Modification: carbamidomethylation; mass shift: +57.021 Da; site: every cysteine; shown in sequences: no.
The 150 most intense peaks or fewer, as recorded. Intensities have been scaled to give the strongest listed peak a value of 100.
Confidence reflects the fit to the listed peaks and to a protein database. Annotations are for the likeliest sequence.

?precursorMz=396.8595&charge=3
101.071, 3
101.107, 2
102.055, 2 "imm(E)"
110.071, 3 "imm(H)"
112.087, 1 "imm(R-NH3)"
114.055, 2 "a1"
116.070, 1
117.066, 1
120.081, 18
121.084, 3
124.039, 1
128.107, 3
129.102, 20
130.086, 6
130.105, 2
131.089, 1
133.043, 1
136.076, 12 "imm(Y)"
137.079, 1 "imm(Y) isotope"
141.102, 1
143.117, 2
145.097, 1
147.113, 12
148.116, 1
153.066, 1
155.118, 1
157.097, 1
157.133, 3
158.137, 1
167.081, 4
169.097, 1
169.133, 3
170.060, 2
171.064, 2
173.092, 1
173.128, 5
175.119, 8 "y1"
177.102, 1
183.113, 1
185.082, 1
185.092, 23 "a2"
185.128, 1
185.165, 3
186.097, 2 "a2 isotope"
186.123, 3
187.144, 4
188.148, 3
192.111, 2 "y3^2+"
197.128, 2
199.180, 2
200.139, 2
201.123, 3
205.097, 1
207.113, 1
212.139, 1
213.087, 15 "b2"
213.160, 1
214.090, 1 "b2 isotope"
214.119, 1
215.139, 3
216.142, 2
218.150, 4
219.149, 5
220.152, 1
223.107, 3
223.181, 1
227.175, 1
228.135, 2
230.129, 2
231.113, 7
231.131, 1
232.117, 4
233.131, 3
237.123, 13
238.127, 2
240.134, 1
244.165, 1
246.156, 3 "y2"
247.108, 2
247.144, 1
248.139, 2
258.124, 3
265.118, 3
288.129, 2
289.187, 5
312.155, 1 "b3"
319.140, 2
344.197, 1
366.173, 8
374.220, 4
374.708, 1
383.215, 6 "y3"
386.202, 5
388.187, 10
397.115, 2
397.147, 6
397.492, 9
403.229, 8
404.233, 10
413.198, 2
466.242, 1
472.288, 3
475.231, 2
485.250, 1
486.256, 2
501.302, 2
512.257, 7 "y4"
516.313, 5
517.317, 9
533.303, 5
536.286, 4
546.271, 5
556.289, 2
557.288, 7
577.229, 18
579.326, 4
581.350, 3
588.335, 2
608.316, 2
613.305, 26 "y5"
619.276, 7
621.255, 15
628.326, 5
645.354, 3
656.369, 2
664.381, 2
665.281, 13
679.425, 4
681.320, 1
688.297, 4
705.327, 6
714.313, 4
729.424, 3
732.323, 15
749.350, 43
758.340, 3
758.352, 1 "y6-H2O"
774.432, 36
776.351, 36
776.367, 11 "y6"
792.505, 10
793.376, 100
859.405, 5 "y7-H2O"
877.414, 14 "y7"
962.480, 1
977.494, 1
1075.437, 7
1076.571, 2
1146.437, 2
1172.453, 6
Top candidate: (+26.02)-DAVTYTEHAR
Reliability: 0.70
Observed mass: 1187.557 Da

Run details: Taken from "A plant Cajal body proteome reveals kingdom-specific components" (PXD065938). The sample was prepared from Nicotiana benthamiana. Sample details: material: leaf nuclear fractions and isolated Cajal bodies; extract: fluorescence-activated sorted nuclei and particles, crosslink reversed; method: label-free, Orbitrap Exploris 480, top20 HCD; pooled peak list. Proteins were cut into peptides with trypsin. Fragment peaks have been charge-reduced to 1+ wherever their charge could be determined.